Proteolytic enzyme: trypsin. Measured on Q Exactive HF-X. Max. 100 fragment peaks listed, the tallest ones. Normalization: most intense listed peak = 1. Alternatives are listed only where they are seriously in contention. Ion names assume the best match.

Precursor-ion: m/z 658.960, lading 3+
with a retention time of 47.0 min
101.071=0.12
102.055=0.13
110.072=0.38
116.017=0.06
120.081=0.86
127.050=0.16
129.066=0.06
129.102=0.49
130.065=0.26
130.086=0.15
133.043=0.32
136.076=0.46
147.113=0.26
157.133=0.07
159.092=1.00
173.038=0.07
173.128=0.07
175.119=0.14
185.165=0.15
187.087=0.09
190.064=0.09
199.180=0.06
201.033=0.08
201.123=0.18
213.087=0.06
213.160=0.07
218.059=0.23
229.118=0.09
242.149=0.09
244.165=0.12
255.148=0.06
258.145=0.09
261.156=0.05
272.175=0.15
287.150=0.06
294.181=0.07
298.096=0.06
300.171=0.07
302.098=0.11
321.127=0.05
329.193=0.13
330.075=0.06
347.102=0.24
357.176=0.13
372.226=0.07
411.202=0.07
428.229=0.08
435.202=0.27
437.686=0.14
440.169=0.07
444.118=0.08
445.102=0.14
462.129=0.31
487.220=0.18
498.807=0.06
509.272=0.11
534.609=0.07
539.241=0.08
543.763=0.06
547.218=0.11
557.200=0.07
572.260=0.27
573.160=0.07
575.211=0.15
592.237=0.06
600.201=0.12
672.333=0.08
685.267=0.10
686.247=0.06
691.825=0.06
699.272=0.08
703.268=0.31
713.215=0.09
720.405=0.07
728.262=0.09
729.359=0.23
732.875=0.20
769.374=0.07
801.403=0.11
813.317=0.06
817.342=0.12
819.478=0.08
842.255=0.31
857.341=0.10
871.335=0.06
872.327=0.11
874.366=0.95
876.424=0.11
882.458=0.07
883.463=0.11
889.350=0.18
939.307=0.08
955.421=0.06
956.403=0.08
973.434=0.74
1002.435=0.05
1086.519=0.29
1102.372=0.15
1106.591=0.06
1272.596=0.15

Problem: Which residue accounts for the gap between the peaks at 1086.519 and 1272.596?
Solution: Observed 186.077, residue mass 186.079, matched to tryptophan (W).

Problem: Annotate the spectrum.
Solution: 147.113: y1; 435.202: y3; 572.260: y4; 817.342: y6; 874.366: y7; 437.686: y7^2+; 973.434: y8; 487.220: y8^2+; 1086.519: y9; 543.763: y9^2+; 1272.596: y10; 218.059: b2; 347.102: b3; 462.129: b4; 575.211: b5; 703.268: b6; 889.350: b7; 1002.435: b8; 129.102: y1-H2O; 130.086: y1-NH3; 258.145: y2-NH3; 857.341: y7-NH3; 956.403: y8-NH3; 444.118: b4-H2O; 557.200: b5-H2O; 685.267: b6-H2O; 686.247: b6-NH3; 871.335: b7-H2O; 872.327: b7-NH3; 133.043: a1; 190.064: a2; 547.218: a5; 185.165: int(LV-CO); 201.123: int(DL-CO); 213.160: int(LV); 229.118: int(DL); 242.149: int(LQ); 272.175: int(WL-CO); 298.096: int(HC(+57.02)); 300.171: int(WL); 302.098: int(GED); 357.176: int(DLQ); 428.229: int(LQW); 440.169: int(GNMH); 101.071: immonium Q; 102.055: immonium E; 110.072: immonium H; 159.092: immonium W

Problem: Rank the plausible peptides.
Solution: C(+57.02)GEDLQWLVGNMHC(+57.02)QK
Conf.: high
Other candidates: nothing close

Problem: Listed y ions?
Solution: y1, y3, y4, y6, y7, y8, y9 and y10.

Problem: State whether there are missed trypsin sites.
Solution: Zero.